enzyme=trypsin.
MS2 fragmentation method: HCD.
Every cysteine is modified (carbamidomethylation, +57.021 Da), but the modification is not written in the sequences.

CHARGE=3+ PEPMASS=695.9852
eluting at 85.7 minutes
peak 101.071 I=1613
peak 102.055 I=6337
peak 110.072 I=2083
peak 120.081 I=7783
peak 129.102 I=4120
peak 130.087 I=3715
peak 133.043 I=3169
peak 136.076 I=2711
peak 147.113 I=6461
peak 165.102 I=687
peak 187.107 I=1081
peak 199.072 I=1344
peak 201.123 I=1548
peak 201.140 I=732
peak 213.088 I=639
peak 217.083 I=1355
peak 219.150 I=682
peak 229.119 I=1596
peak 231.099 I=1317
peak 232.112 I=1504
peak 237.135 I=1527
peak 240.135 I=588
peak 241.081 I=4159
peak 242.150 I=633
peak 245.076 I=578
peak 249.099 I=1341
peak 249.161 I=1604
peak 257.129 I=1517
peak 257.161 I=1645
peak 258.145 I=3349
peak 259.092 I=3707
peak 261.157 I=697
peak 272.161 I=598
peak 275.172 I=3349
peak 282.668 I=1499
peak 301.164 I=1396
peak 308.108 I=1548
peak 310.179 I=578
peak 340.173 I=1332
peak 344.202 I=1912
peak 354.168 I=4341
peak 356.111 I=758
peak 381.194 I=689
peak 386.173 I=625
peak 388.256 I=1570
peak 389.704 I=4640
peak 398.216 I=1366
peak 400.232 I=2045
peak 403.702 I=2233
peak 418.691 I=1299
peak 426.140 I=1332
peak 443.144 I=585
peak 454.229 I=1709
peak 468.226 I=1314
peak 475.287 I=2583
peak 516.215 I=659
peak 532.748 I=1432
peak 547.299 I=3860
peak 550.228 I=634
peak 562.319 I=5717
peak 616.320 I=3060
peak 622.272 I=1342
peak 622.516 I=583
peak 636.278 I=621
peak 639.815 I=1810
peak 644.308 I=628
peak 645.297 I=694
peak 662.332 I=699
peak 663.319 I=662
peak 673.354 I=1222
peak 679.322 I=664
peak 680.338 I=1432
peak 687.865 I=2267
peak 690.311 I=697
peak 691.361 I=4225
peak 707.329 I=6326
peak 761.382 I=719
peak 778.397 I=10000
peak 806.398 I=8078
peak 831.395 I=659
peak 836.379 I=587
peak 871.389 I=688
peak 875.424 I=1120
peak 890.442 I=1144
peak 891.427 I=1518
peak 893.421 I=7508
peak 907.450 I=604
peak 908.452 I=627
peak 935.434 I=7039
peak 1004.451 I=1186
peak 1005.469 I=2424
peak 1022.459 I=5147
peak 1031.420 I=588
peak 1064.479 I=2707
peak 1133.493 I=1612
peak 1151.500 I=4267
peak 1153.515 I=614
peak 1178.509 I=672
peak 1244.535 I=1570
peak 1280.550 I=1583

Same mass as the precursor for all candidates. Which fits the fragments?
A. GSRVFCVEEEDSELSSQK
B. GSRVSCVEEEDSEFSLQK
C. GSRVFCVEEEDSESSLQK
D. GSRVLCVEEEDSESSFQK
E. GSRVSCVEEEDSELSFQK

Choice C, GSRVFCVEEEDSESSLQK. Ion matches (b and y): 22 for A, 8 for B, 24 for C, 6 for D and 6 for E.

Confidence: secure, 99%
Matched peaks: 101.071 (imm Q); 102.055 (imm E); 120.081 (imm F); 129.102 (y1-H2O); 130.087 (y1-NH3); 133.043 (imm C(cam)); 147.113 (y1); 199.072 (int. SE-H2O); 201.123 (int. SL); 217.083 (int. SE); 229.119 (int. VE); 231.099 (int. EE-CO); 241.081 (int. EE-H2O); 242.150 (int. LQ); 245.076 (int. ED); 257.161 (y2-H2O); 258.145 (y2-NH3); 259.092 (int. EE); 275.172 (y2); 301.164 (b3); 308.108 (int. FC); 354.168 (b6²⁺); 381.194 (y7-NH3²⁺); 388.256 (y3); 389.704 (y7²⁺); 400.232 (b4); 403.702 (b7²⁺); 468.226 (b8²⁺); 475.287 (y4); 532.748 (b9²⁺); 547.299 (b5); 562.319 (y5); 673.354 (y6-H2O); 690.311 (y12²⁺); 691.361 (y6); 707.329 (b6); 778.397 (y7); 806.398 (b7); 893.421 (y8); 907.450 (a8); 908.452 (a8 isotope); 935.434 (b8); 1004.451 (y9-H2O); 1022.459 (y9); 1064.479 (b9); 1133.493 (y10-H2O); 1151.500 (y10); 1280.550 (y11)